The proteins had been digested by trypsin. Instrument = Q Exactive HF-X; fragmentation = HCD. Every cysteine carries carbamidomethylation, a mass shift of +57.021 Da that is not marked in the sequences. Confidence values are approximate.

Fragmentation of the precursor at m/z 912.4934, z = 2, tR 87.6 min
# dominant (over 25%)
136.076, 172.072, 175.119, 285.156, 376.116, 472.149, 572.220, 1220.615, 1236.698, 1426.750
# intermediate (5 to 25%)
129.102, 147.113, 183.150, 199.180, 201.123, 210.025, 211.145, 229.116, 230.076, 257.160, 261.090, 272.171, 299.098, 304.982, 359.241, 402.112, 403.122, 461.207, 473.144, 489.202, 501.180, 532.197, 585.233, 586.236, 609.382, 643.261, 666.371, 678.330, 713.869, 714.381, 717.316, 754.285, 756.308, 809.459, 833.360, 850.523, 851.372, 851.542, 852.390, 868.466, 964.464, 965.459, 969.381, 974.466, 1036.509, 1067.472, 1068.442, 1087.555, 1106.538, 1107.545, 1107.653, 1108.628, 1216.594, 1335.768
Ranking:
1) MEDIVEGTVGALHILAR [almost certain, 99%]
Mods: none; Elemental formula: C79H134N22O25S; Calculated mass: 1822.9611 Da; Mass error: +6.1 ppm; Backbone bonds with an ion: 9 of 16; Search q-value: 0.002; Stretches of unproven order: M1-E2, G7-V9, G10-L12, H13-I14, L15-A16
Labelled peaks: {"376.12": "b3", "1236.70": "y12", "175.12": "y1", "850.52": "y8", "1107.65": "y11", "461.21": "a4", "1335.77": "y13", "609.38": "y5", "489.20": "b4", "359.24": "y3", "261.09": "b2", "717.32": "b6"}